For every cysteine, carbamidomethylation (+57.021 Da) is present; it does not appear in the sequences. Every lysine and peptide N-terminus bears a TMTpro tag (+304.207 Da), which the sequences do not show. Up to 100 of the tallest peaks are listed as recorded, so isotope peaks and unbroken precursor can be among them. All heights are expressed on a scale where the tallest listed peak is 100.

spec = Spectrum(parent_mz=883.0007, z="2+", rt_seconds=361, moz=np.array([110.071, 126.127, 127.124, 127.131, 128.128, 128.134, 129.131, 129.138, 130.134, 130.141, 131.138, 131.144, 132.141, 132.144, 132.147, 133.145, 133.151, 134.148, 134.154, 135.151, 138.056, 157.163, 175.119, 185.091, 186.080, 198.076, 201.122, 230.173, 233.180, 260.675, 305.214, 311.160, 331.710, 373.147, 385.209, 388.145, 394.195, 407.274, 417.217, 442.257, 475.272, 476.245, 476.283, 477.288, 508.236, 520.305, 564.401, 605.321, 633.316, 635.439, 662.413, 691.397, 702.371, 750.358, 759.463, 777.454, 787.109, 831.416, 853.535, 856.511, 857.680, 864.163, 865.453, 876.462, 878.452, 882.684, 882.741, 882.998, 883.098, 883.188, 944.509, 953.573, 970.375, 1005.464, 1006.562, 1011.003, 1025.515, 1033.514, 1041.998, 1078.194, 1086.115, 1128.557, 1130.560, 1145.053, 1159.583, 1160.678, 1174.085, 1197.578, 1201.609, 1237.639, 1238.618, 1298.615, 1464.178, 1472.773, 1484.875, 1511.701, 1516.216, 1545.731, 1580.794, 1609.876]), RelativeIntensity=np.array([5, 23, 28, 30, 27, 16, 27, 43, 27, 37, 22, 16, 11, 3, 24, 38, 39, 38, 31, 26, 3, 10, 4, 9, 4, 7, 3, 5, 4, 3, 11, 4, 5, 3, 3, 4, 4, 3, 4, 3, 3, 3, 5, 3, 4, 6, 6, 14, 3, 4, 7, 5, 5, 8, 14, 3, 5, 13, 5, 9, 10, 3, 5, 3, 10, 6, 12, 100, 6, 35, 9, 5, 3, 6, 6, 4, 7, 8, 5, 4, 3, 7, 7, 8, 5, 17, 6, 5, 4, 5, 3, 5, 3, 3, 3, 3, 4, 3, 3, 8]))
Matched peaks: 564.401 -> y2 +LK, 635.439 -> y3 +A, 1160.678 -> y8, 476.283 -> b2 +GN, 605.321 -> b3 +E, 702.371 -> b4 +P, 831.416 -> b5 +E, 944.509 -> b6 +I, 1130.560 -> b8 +GE, 1201.609 -> b9 +A, 882.998 -> parent²⁺, 305.214 -> cleaved tag, 126.127 -> reporter, 127.124 -> reporter, 127.131 -> reporter, 128.128 -> reporter, 128.134 -> reporter, 129.131 -> reporter, 129.138 -> reporter, 130.134 -> reporter, 130.141 -> reporter, 131.138 -> reporter, 131.144 -> reporter, 132.141 -> reporter, 132.144 -> reporter, 132.147 -> reporter, 133.145 -> reporter, 133.151 -> reporter, 134.148 -> reporter, 134.154 -> reporter, 135.151 -> reporter, 477.288 -> b2 isotope
Plausible peptides:
#1 GNEPEIGEALK (near certain)
Modifications: only the fixed ones; Formula: C65[13C]14H131N15[15N]4O25; Theoretical neutral mass: 1763.9915 Da; Bonds covered: 7 of 10; Precursor neutral mass: 1763.987 Da; Peptide ends: one end was not made by the enzyme; Order taken from the database: G1-N2, G7-E8, L10-K11

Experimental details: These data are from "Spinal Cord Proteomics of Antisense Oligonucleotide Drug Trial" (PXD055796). The origin of the sample is Homo sapiens. Recorded for this sample: run type: fraction series; material: spinal cord tissue; extract: high-pH reversed-phase peptide fraction; fraction: 54. The protease used was trypsin. Acquired on Orbitrap Astral with HCD.